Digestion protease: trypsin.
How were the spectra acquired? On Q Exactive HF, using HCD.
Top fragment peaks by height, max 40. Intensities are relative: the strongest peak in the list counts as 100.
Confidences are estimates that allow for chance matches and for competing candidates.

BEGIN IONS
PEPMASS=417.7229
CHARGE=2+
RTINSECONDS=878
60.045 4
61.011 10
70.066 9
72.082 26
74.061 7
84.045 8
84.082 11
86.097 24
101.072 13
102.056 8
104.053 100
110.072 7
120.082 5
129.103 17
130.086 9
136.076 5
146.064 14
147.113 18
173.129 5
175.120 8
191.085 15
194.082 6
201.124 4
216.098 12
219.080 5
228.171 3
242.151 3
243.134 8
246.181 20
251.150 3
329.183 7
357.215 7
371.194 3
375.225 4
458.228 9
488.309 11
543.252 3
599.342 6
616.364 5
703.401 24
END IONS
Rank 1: MSQLEVK, probability 0.99
PTMs: none
Molecular formula: C35H63N9O12S
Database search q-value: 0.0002
Order not shown by the fragments: none
Peak labels:
* 60.045 = imm. S
* 72.082 = imm. V
* 84.045 = imm. E-18
* 84.082 = imm. K-17
* 86.097 = imm. L/I
* 101.072 = imm. Q
* 102.056 = imm. E
* 104.053 = imm. M
* 129.103 = y1-18
* 130.086 = y1-17
* 147.113 = y1
* 191.085 = a2
* 216.098 = SQ internal
* 219.080 = b2
* 228.171 = y2-18
* 242.151 = QL internal
* 243.134 = LE internal
* 246.181 = y2
* 329.183 = SQL internal
* 357.215 = y3-18
* 371.194 = QLE internal
* 375.225 = y3
* 458.228 = SQLE internal
* 488.309 = y4
* 599.342 = y5-17
* 616.364 = y5
* 703.401 = y6